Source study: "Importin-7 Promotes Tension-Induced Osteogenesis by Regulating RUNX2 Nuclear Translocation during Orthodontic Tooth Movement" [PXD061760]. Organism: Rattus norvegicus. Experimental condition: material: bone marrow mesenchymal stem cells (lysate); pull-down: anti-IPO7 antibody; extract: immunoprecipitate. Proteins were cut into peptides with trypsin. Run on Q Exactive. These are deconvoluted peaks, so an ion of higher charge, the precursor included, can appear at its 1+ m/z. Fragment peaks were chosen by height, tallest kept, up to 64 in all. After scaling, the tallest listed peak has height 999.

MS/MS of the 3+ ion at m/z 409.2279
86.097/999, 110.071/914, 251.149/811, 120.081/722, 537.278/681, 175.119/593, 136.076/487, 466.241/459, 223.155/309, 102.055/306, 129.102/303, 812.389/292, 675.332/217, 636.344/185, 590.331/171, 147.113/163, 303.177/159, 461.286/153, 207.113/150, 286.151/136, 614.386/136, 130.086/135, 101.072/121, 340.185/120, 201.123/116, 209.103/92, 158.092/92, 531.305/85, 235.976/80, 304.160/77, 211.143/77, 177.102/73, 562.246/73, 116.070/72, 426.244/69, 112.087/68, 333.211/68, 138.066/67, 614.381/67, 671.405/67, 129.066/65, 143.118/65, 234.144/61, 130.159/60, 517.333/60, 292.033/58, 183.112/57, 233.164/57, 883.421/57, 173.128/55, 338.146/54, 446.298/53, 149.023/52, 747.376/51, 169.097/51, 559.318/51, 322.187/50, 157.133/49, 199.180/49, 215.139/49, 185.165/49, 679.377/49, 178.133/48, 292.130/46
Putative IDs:
1. HLPLEVAYQR: 0.99
Theoretical neutral mass: 1224.6615 Da
Precursor error: +0.3 ppm
Bond coverage: 7 of 9
Protein match: Plectin (Plec, P30427)
Taxon: Rattus norvegicus
Measured neutral mass: 1224.662 Da
Fragment assignments:
86.097/999 = Imm-L/I, 110.071/914 = Imm-H, 251.149/811 = b2, 120.081/722 = unknown, 537.278/681 = y4, 175.119/593 = y1, 136.076/487 = Imm-Y, 466.241/459 = y3, 223.155/309 = a2, 102.055/306 = Imm-E, 129.102/303 = unknown, 812.389/292 = unknown, 675.332/217 = unknown, 636.344/185 = y5, 590.331/171 = b5, 147.113/163 = unknown, 303.177/159 = y2, 461.286/153 = b4, 207.113/150 = unknown, 286.151/136 = y2-NH3, 614.386/136 = unknown, 130.086/135 = unknown, 101.072/121 = Imm-Q, 340.185/120 = internal PLE, 201.123/116 = unknown, 209.103/92 = unknown, 158.092/92 = y1-NH3, 531.305/85 = unknown, 235.976/80 = unknown, 304.160/77 = unknown, 211.143/77 = internal LP, 177.102/73 = unknown, 562.246/73 = unknown, 116.070/72 = unknown, 426.244/69 = unknown, 112.087/68 = Imm-R-NH3, 333.211/68 = unknown, 138.066/67 = unknown, 614.381/67 = unknown, 671.405/67 = unknown, 129.066/65 = unknown, 143.118/65 = unknown, 234.144/61 = unknown, 130.159/60 = unknown, 517.333/60 = unknown, 292.033/58 = unknown, 183.112/57 = unknown, 233.164/57 = unknown, 883.421/57 = unknown, 173.128/55 = unknown, 338.146/54 = unknown, 446.298/53 = unknown, 149.023/52 = unknown, 747.376/51 = y6-H2O, 169.097/51 = unknown, 559.318/51 = unknown, 322.187/50 = unknown, 157.133/49 = unknown, 199.180/49 = unknown, 215.139/49 = unknown, 185.165/49 = unknown, 679.377/49 = unknown, 178.133/48 = unknown, 292.130/46 = internal YQ